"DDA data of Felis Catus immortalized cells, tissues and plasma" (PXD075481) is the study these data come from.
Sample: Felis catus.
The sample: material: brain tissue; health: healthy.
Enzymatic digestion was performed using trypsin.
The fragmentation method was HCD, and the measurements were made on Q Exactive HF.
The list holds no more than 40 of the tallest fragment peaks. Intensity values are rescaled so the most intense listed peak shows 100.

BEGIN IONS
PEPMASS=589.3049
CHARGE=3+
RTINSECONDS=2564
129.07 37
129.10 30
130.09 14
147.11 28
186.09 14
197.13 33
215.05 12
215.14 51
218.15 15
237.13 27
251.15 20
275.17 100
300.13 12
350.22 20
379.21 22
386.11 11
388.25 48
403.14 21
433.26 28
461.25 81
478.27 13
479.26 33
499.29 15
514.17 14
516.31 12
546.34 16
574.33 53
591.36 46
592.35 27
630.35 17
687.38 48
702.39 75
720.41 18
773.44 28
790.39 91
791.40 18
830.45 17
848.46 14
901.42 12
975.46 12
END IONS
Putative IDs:
1. EIVHLQAGQCGNQIGAK - 0.50
2. EIVHIQAGQCGNQIGAK - 0.50
Leucine and isoleucine cannot be told apart here.
Measured neutral mass: 1764.893 Da
Fragment annotation under the best match: 129.07 [int. AG] | 129.10 [y_1-H2O] | 130.09 [y_1-NH3] | 147.11 [y_1] | 186.09 [int. GQ] | 215.14 [a_2] | 218.15 [y_2] | 237.13 [int. VH] | 251.15 [int. HL] | 275.17 [y_3] | 300.13 [int. GNQ] | 350.22 [int. IVH] | 379.21 [int. HLQ] | 388.25 [y_4] | 403.14 [int. QCGN] | 461.25 [b_4-H2O] | 478.27 [int. VHLQ] | 479.26 [b_4] | 499.29 [y_5-NH3] | 516.31 [y_5] | 574.33 [b_5-H2O] | 592.35 [b_5] | 630.35 [y_6] | 687.38 [y_7] | 702.39 [b_6-H2O] | 773.44 [b_7-H2O] | 790.39 [y_8] | 830.45 [b_8-H2O] | 848.46 [b_8] | 901.42 [y_9-NH3] | 975.46 [y_10]